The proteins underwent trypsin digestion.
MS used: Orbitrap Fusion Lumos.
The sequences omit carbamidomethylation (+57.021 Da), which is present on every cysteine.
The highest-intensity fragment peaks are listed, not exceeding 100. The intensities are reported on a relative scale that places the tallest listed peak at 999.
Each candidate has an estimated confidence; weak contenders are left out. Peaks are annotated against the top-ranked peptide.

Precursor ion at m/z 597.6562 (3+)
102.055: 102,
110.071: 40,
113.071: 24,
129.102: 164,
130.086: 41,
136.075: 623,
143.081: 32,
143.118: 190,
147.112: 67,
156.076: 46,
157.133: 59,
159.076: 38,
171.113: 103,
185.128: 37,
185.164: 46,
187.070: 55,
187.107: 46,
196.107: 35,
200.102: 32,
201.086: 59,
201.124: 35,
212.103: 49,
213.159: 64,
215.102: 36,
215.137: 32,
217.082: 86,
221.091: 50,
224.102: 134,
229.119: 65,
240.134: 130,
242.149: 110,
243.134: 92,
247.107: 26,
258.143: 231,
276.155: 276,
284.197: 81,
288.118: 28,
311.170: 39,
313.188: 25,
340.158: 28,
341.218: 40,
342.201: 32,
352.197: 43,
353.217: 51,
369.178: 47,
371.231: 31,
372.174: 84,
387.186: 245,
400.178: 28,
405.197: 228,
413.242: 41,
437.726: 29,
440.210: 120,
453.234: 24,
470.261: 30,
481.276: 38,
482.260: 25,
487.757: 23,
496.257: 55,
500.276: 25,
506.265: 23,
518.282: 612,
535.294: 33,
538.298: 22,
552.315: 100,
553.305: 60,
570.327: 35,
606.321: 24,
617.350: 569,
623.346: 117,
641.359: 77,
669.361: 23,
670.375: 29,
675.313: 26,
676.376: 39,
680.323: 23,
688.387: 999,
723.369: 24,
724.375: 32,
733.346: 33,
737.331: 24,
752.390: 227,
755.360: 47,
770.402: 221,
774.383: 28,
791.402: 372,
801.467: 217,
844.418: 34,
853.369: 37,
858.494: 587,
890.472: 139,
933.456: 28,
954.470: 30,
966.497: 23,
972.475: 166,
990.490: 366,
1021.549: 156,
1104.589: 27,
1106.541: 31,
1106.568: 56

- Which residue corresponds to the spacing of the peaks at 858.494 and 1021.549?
  The gap amounts to 163.055; the matching residue is tyrosine (Y) at residue mass 163.063.

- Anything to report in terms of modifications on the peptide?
  No, nothing to report.

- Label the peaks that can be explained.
  147.112 is y1 +K | 276.155 is y2 +E | 405.197 is y3 +E | 518.282 is y4 +L | 617.350 is y5 +V | 688.387 is y6 +A | 801.467 is y7 +L | 858.494 is y8 +G | 1021.549 is y9 +Y | 258.143 is b2 +EK | 371.231 is b3 +I | 570.327 is b5 +QA | 641.359 is b6 +A | 770.402 is b7 +E | 933.456 is b8 +Y | 990.490 is b9 +G | 129.102 is y1-H2O | 130.086 is y1-NH3 | 387.186 is y3-H2O | 500.276 is y4-H2O | 670.375 is y6-H2O | 240.134 is b2-H2O | 353.217 is b3-H2O | 481.276 is b4-H2O | 482.260 is b4-NH3 | 552.315 is b5-H2O | 553.305 is b5-NH3 | 623.346 is b6-H2O | 752.390 is b7-H2O | 972.475 is b9-H2O | 102.055 is a1 | 143.081 is internal-AA | 143.118 is internal-GL-CO | 157.133 is internal-LA-CO | 171.113 is internal-GL | 185.128 is internal-LA | 185.164 is internal-VL-CO | 200.102 is internal-QA | 201.086 is internal-AE | 213.159 is internal-VL | 215.137 is internal-LE-CO | 221.091 is internal-YG | 242.149 is internal-IQ | 243.134 is internal-LE | 284.197 is internal-LAV | 313.188 is internal-IQA | 341.218 is internal-GLAV | 342.201 is internal-VLE | 372.174 is internal-LEE | 413.242 is internal-AVLE | 136.075 is Imm-Y

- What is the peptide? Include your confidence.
  EKIQAAEYGLAVLEEK, 0.99